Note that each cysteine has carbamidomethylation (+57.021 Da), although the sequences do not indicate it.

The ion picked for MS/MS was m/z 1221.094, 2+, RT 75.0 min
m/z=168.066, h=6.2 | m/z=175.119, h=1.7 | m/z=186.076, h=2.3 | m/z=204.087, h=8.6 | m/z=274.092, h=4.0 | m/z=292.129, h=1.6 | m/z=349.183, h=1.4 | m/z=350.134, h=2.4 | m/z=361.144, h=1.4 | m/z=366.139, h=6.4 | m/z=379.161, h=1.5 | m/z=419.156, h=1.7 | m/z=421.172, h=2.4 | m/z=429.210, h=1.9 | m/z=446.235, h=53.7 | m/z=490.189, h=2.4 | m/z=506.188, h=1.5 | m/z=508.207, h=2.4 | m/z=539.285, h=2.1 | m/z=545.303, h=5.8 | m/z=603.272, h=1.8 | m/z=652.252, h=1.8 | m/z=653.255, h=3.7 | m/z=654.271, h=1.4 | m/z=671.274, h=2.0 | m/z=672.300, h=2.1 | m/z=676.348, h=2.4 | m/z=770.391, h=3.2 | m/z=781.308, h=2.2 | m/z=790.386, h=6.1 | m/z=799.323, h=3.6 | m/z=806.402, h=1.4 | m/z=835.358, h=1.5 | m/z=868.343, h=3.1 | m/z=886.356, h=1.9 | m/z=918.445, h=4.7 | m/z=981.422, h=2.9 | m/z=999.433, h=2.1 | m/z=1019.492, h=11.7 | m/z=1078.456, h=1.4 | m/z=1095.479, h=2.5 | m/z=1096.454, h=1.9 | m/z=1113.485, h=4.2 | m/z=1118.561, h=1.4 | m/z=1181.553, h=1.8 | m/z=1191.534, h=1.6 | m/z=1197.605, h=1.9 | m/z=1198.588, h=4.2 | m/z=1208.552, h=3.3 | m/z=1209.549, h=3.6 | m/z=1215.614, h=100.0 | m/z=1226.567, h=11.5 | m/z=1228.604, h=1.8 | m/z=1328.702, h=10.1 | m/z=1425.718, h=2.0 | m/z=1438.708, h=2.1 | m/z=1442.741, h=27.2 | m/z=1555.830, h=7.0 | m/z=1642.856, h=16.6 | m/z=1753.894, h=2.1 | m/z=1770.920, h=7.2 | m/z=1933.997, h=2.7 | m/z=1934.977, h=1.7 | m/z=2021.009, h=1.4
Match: FSDASYQSINIPVTQNMVPSSR
Estimated probability: 99%
PTMs: none | Molecular formula: C105H165N29O36S | Calculated mass: 2440.1693 Da | Matched intensity: 84% | Bond coverage: 18 of 21 | Organism: Homo sapiens
Interpreted peaks: y1 = 175.119, internal YQ = 292.129, y3 = 349.183, b3 = 350.134, internal SYQ = 379.161, b4 = 421.172, y4-NH3 = 429.210, y4 = 446.235, b5-H2O = 490.189, b5 = 508.207, y5 = 545.303, b6-H2O = 653.255, y6 = 676.348, b7-H2O = 781.308, y7 = 790.386, b7 = 799.323, b8-H2O = 868.343, b8 = 886.356, y8 = 918.445, b9-H2O = 981.422, b9 = 999.433, y9 = 1019.492, b10-H2O = 1095.479, b10-NH3 = 1096.454, b10 = 1113.485, y10 = 1118.561, y11-H2O = 1197.605, y11-NH3 = 1198.588, b11-H2O = 1208.552, b11-NH3 = 1209.549, y11 = 1215.614, b11 = 1226.567, y12 = 1328.702, y13-NH3 = 1425.718, y13 = 1442.741, y14 = 1555.830, y15 = 1642.856, y16-NH3 = 1753.894, y16 = 1770.920, y18 = 2021.009

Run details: Taxon: Homo sapiens. Recorded for this sample: material: depleted plasma; treatment: adalimumab; clinical group: axial spondyloarthritis, non-responder. enzyme=trypsin. Instrument of acquisition: Q Exactive HF.